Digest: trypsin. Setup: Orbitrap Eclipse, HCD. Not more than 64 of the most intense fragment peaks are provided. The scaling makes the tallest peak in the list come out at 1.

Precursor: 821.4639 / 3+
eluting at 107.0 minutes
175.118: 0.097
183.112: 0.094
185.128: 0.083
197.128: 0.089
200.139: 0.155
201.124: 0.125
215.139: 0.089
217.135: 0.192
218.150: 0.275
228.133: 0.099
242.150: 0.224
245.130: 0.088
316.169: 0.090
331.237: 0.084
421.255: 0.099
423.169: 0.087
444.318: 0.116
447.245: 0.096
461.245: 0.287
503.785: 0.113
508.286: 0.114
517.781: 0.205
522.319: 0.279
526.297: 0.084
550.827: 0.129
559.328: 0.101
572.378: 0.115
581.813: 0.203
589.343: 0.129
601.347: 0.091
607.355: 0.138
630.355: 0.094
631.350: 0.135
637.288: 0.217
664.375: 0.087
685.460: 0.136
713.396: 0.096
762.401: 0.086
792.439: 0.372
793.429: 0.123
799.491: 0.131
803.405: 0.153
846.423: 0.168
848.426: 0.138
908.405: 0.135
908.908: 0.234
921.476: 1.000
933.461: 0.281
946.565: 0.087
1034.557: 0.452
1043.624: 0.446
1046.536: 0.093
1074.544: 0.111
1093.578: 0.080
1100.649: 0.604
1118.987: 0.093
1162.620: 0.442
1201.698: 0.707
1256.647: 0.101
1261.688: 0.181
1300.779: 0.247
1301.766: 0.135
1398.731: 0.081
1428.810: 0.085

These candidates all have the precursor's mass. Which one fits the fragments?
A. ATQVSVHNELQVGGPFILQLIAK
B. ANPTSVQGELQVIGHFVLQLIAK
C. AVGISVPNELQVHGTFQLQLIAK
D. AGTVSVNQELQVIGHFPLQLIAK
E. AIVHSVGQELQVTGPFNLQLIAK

Pick E, AIVHSVGQELQVTGPFNLQLIAK. Matched b and y ions by option: 5 for A, 5 for B, 6 for C, 5 for D and 29 for E.

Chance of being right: 99%
Peak labels: 218.150 -> y2, 331.237 -> y3, 444.318 -> y4, 572.378 -> y5, 685.460 -> y6, 799.491 -> y7, 946.565 -> y8, 1043.624 -> y9, 522.319 -> y9(2+), 1100.649 -> y10, 550.827 -> y10(2+), 1201.698 -> y11, 601.347 -> y11(2+), 1300.779 -> y12, 1428.810 -> y13, 185.128 -> b2, 421.255 -> b4, 508.286 -> b5, 607.355 -> b6, 664.375 -> b7, 792.439 -> b8, 921.476 -> b9, 461.245 -> b9(2+), 1034.557 -> b10, 517.781 -> b10(2+), 1162.620 -> b11, 581.813 -> b11(2+), 1261.688 -> b12, 631.350 -> b12(2+), 200.139 -> y2-H2O, 201.124 -> y2-NH3, 589.343 -> b6-H2O, 217.135 -> internal-PF-CO, 228.133 -> internal-QV, 242.150 -> internal-LQ, 245.130 -> internal-PF, 713.396 -> internal-PFNLQL